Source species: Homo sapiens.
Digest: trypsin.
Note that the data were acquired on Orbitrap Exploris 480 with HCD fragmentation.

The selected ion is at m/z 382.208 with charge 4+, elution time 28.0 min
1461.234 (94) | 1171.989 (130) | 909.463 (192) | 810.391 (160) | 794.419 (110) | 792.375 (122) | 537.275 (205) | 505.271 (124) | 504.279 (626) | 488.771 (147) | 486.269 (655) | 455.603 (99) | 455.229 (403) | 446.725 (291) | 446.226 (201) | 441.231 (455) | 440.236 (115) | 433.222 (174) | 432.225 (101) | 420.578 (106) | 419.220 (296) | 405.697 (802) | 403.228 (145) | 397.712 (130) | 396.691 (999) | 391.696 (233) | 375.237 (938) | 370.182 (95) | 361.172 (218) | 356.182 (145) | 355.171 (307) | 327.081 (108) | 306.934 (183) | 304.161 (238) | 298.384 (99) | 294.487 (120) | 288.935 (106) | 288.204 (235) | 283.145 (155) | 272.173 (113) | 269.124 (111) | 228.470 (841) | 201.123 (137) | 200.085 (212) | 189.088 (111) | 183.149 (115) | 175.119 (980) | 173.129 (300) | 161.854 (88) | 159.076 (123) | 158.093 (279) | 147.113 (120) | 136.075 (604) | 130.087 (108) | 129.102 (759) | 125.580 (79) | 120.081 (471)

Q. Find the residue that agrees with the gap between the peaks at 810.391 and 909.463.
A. Gap: 99.072 | Match: valine (V) | Residue mass: 99.068

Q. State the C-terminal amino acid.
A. Arginine, written R.

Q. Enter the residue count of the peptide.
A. 13 residues.

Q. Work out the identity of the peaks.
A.
| m/z | ion |
|---|---|
| 175.12 | y1 |
| 288.20 | y2 |
| 375.24 | y3 |
| 504.28 | y4 |
| 159.08 | b2 |
| 355.17 | b6++ |
| 810.39 | b7 |
| 405.70 | b7++ |
| 909.46 | b8 |
| 455.23 | b8++ |
| 158.09 | y1-NH3 |
| 486.27 | y4-H2O |
| 792.38 | b7-H2O |
| 396.69 | b7-H2O++ |
| 446.23 | b8-H2O++ |
| 446.73 | b8-NH3++ |
| 173.13 | int TV-CO |
| 201.12 | int TV |

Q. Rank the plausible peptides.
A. {"ASEHRQTVLESIR": "almost certain"}